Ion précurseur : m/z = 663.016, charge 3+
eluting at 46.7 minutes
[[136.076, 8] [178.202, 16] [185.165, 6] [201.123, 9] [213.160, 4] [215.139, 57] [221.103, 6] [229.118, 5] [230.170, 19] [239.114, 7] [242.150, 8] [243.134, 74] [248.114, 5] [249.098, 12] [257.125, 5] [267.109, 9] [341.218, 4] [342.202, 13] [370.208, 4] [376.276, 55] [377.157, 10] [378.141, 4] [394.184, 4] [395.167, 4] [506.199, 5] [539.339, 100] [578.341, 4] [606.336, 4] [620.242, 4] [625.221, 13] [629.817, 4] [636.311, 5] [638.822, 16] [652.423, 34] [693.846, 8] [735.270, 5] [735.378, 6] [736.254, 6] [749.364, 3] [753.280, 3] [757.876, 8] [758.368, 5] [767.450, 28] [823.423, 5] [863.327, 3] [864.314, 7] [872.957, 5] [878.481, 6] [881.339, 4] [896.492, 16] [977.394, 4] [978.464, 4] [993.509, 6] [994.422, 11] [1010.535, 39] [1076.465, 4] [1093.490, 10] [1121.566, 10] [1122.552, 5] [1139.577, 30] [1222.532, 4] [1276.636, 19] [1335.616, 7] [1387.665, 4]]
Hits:
* IEVLQQHENEDIYK(tmt)	0.99
Calculated mass: 1986.0261 Da | Explained intensity: 83% | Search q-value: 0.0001 | From protein: Importin subunit alpha-4 (Kpna3, O35344) | Location: 462-475 | Species: Mus musculus | Residues whose order the peaks leave open: I1-E2, L4-Q6
Identified fragments:
m/z 376.276: y1
m/z 539.339: y2
m/z 652.423: y3
m/z 767.450: y4
m/z 896.492: y5
m/z 1010.535: y6
m/z 1139.577: y7
m/z 1276.636: y8
m/z 638.822: y8^2
m/z 823.423: y11^2
m/z 872.957: y12^2
m/z 243.134: b2
m/z 342.202: b3
m/z 1335.616: b11
m/z 878.481: y5-H2O
m/z 993.509: y6-NH3
m/z 1121.566: y7-H2O
m/z 1122.552: y7-NH3
m/z 629.817: y8-H2O^2
m/z 1387.665: y9-NH3
m/z 693.846: y9-H2O^2
m/z 757.876: y10-H2O^2
m/z 758.368: y10-NH3^2
m/z 215.139: a2
m/z 185.165: int VL-CO
m/z 201.123: int EV-CO
m/z 213.160: int VL
m/z 229.118: int EV
m/z 239.114: int HE-CO
m/z 242.150: int LQ
m/z 249.098: int HE-H2O
m/z 257.125: int QQ
m/z 267.109: int HE
m/z 341.218: int VLQ
m/z 370.208: int LQQ
m/z 377.157: int QHE-H2O
m/z 394.184: int QQH
m/z 395.167: int QHE
m/z 136.076: imm(Y)
m/z 230.170: intact tag

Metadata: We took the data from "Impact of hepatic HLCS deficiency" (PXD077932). The sample material stems from Mus musculus. Experimental condition: run type: fraction series; material: liver; genotype: Hlcs floxed; time: 24 h fasted; tmt mix: eGFP-injected control and iCre-injected Hlcs liver knockout; fraction: 10. Protease used: trypsin. Tandem mass spectra were obtained on Orbitrap Fusion Lumos by means of HCD fragmentation.